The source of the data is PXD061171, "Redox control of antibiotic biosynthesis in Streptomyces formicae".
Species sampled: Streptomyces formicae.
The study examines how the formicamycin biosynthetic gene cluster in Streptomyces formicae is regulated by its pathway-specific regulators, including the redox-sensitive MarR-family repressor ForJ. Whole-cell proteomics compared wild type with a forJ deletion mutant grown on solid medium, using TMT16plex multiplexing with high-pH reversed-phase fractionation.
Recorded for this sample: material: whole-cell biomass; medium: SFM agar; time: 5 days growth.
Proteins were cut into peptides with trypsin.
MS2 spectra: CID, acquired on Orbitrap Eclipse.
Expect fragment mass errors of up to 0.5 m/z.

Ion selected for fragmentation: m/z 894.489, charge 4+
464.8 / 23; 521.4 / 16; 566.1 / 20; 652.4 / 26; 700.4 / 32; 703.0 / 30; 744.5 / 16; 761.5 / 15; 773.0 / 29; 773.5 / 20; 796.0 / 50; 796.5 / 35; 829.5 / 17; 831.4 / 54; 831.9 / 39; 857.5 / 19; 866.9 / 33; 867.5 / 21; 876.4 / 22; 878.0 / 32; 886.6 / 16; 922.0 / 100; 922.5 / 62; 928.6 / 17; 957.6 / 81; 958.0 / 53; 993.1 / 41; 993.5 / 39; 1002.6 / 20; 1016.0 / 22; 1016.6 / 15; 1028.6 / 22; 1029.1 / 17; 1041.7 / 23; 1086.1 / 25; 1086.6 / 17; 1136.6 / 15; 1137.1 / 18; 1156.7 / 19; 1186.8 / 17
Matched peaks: y16 2+ 922.0 | y17 2+ 957.6 | y18 2+ 993.1 | b15 2+ 866.9 | y13 2+ 773.0 | y20 2+ 1086.1 | b8 1041.7 | y19 2+ 1028.6 | b18 2+ 1016.0 | y9 2+ 566.1 | b6 857.5 | b9 1156.7 | y21 2+ 1137.1 | y14 2+ or a6 829.5 | b7 928.6 | b5 or y4-NH3 744.5 | y15 2+ 886.6 | y4 761.5
Possible sequences:
1. (tmtpro)-APVDGLALDFTDAAAANLDDLAAAGGLPGK(tmtpro)R, probability 99%
Formula: C145[13C]14H258N38[15N]4O50
Calculated monoisotopic mass: 3573.9288 Da
Observed mass: 3573.927 Da
Stretches of unproven order: A1-L6, N17-L18, D19-A22, A23-L27, P28-R31